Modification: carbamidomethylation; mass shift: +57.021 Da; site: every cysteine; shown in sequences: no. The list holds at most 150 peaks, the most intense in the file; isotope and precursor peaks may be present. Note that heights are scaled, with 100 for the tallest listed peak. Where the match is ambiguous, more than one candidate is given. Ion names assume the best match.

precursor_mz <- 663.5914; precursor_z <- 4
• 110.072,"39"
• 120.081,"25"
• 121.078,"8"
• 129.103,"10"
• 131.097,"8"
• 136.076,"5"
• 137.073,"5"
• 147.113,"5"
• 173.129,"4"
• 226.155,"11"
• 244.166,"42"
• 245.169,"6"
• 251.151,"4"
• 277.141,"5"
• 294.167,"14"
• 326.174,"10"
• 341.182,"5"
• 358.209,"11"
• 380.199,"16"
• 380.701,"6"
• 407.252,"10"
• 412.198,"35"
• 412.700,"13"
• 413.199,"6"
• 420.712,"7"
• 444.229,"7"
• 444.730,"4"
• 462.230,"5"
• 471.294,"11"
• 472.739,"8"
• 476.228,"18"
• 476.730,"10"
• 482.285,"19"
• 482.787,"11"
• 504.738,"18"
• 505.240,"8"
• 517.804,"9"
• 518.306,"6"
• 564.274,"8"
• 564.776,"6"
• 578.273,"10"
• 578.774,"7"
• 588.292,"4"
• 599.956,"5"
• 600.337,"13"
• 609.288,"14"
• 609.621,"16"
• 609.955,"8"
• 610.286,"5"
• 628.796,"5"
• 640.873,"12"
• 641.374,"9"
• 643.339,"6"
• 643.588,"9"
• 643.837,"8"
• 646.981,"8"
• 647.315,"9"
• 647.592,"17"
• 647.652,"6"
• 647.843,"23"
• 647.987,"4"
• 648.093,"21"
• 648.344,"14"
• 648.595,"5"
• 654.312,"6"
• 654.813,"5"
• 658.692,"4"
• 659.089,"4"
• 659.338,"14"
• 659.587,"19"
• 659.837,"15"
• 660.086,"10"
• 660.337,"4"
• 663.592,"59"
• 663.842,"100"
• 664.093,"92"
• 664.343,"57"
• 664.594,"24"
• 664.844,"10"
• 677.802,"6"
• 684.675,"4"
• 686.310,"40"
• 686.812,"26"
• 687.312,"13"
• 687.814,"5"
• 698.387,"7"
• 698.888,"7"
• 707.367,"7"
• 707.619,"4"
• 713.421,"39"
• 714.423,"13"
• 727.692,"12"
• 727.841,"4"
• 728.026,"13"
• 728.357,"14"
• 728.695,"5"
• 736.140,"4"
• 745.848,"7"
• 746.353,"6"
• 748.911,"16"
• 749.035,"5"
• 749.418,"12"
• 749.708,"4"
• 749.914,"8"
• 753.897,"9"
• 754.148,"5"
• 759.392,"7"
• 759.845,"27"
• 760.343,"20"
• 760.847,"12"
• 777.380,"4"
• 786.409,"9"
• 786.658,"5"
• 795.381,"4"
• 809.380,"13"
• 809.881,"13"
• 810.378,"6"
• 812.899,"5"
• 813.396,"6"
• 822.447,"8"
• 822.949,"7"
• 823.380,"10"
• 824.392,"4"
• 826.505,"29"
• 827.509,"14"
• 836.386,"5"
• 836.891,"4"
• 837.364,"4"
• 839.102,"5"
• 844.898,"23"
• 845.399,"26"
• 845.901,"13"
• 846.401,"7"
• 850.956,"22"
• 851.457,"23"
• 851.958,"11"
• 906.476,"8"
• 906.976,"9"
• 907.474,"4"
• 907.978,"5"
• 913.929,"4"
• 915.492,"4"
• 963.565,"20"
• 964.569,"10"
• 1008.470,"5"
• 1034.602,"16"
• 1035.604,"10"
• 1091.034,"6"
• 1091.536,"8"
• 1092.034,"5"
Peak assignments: {"147.113": "y1 +K", "244.166": "y2 +P", "358.209": "y3 +N", "471.294": "y4 +I", "600.337": "y5 +E", "713.421": "y6 +L", "826.505": "y7 +L", "963.565": "y8 +H", "482.285": "y8++", "1034.602": "y9 +A", "517.804": "y9++", "640.873": "y11++ +FV", "698.387": "y12++ +D", "748.911": "y13++ +T", "822.447": "y14++ +F", "850.956": "y15++ +G", "749.035": "y20+++", "294.167": "b2 +HR", "407.252": "b3 +L", "326.174": "b5++ +PM(ox)", "412.198": "b7++ +GD", "476.228": "b8++ +Q", "1008.470": "b9 +G", "504.738": "b9++", "578.273": "b10++ +F", "628.796": "b11++ +T", "686.310": "b12++ +D", "759.845": "b13++ +F", "809.380": "b14++ +V", "844.898": "b15++ +A", "609.288": "b16+++ +H", "646.981": "b17+++ +L", "684.675": "b18+++ +L", "1091.034": "b19++ +E", "727.692": "b19+++", "129.103": "y1-H2O", "226.155": "y2-H2O", "341.182": "y3-NH3", "906.476": "y16-NH3++", "277.141": "b2-NH3", "759.392": "b7-CH4SO", "1091.536": "b10-CH4SO", "677.802": "b12-NH3++", "836.386": "b15-NH3++", "647.592": "precursor-CH4SO++++", "659.089": "precursor-H2O++++", "659.338": "precursor-NH3++++", "663.592": "precursor++++", "251.151": "int. HL", "110.072": "immonium H", "120.081": "immonium F", "245.169": "y2 M+1", "412.700": "b7++ M+1", "413.199": "b7++ M+2", "476.730": "b8++ M+1", "482.787": "y8++ M+1", "505.240": "b9++ M+1", "518.306": "y9++ M+1", "578.774": "b10++ M+1", "609.621": "b16+++ M+1", "609.955": "b16+++ M+2", "610.286": "b16+++ M+3", "641.374": "y11++ M+1", "647.315": "b17+++ M+1", "647.652": "b17+++ M+2", "647.843": "precursor-CH4SO++++ M+1", "647.987": "b17+++ M+3", "648.093": "precursor-CH4SO++++ M+2", "648.344": "precursor-CH4SO++++ M+3", "659.587": "precursor-NH3++++ M+1", "659.837": "precursor-NH3++++ M+2", "660.086": "precursor-NH3++++ M+3", "663.842": "precursor++++ M+1", "664.093": "precursor++++ M+2", "664.343": "precursor++++ M+3", "686.812": "b12++ M+1", "687.312": "b12++ M+2", "687.814": "b12++ M+3", "698.888": "y12++ M+1", "714.423": "y6 M+1", "728.026": "b19+++ M+1", "728.357": "b19+++ M+2", "728.695": "b19+++ M+3", "749.418": "y13++ M+1", "749.914": "y13++ M+2", "760.343": "b13++ M+1", "760.847": "b13++ M+2", "809.881": "b14++ M+1", "810.378": "b14++ M+2", "822.949": "y14++ M+1", "827.509": "y7 M+1", "836.891": "b15-NH3++ M+1", "845.399": "b15++ M+1", "845.901": "b15++ M+2", "846.401": "b15++ M+3", "851.457": "y15++ M+1", "851.958": "y15++ M+2", "906.976": "y16-NH3++ M+1", "907.474": "y16-NH3++ M+2", "907.978": "y16-NH3++ M+3", "964.569": "y8 M+1", "1035.604": "y9 M+1"}
Top hit: HRLPM(ox)GDQGFTDFVAHLLEINPK
ID confidence: 99%
Precursor error: +1.5 ppm
Intensity explained: 84%
Backbone bonds with an ion: 19 of 22
Measured neutral mass: 2650.336 Da
Residues the ladder does not order: H1-R2, P4-M5, G6-D7

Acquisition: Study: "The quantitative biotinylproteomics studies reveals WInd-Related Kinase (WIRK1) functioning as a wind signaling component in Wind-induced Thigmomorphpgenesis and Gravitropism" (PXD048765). The sample was taken from Arabidopsis thaliana. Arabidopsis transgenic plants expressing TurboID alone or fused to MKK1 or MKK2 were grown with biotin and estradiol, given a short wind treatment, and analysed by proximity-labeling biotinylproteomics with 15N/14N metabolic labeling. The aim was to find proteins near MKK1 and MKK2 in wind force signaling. Recorded for this sample: material: aerial parts; treatment: wind 4 m/s for 5 min; genotype: MKK1-TurboID transgenic. MS used: Orbitrap Fusion Lumos.